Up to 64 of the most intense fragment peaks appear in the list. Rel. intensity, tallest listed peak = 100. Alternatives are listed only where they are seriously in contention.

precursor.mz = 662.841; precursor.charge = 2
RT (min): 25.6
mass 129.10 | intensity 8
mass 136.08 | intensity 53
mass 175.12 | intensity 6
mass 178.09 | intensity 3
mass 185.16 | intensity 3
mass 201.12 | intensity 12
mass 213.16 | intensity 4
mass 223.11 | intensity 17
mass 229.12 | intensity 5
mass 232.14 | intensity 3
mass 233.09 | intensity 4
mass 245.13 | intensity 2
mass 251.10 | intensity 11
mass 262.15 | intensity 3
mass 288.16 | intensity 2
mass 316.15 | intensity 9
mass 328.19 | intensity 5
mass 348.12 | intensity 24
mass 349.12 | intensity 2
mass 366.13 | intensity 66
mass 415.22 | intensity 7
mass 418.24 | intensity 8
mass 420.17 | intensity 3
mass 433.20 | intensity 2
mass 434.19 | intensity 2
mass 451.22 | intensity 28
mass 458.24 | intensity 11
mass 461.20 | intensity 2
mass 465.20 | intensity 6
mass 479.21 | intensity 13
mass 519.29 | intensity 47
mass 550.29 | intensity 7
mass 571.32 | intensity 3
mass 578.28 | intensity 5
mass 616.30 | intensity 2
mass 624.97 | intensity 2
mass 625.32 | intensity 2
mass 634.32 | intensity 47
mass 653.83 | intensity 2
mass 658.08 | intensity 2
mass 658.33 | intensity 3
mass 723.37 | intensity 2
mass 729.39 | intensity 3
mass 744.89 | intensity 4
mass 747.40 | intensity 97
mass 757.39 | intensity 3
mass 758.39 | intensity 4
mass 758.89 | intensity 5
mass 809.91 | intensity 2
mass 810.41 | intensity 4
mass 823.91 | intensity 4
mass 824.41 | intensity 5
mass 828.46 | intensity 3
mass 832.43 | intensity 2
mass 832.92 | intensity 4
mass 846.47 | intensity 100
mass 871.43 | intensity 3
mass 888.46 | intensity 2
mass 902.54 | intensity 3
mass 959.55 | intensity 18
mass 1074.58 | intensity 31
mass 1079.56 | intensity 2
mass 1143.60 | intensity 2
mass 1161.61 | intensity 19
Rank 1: YSDIVLDTGVSR
Estimated confidence: very high, 99%
Modifications: none | Chemical formula: C57H93N15O21 | Monoisotopic mass: 1323.6670 Da | Intensity explained: 87% | Cleavages seen: 10 of 11 | From protein: KpsF/GutQ family protein (Amuc_0523, B2UNZ1) | Measured neutral mass: 1323.667 Da | Order taken from the database: G9-V10
Interpreted peaks:
175.12: y(1)
262.15: y(2)
418.24: y(4)
519.29: y(5)
634.32: y(6)
747.40: y(7)
846.47: y(8)
959.55: y(9)
1074.58: y(10)
1161.61: y(11)
251.10: b(2)
366.13: b(3)
479.21: b(4)
578.28: b(5)
245.13: y(2)-NH3
616.30: y(6)-H2O
729.39: y(7)-H2O
828.46: y(8)-H2O
1143.60: y(11)-H2O
233.09: b(2)-H2O
348.12: b(3)-H2O
461.20: b(4)-H2O
223.11: a(2)
451.22: a(4)
550.29: a(5)
653.83: precursor-H2O^2
185.16: IV-CO internal
201.12: DI-CO internal
213.16: IV internal
229.12: DI internal
316.15: SDI internal
328.19: DIV internal
415.22: SDIV internal
136.08: immonium Y

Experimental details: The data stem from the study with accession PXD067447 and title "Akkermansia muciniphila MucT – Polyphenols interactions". The analysed material came from Akkermansia muciniphila ATCC BAA-835. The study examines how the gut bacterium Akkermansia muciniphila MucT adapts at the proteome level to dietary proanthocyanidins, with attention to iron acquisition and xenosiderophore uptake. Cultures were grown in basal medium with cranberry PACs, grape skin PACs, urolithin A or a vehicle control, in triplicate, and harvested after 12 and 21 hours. Sample conditions: strain: MucT (ATCC BAA-835); material: cells; medium: basal medium; treatment: vehicle control; time: 21 h. Proteolysis: trypsin. Fragment spectra were generated by HCD and measured on Orbitrap Exploris 480.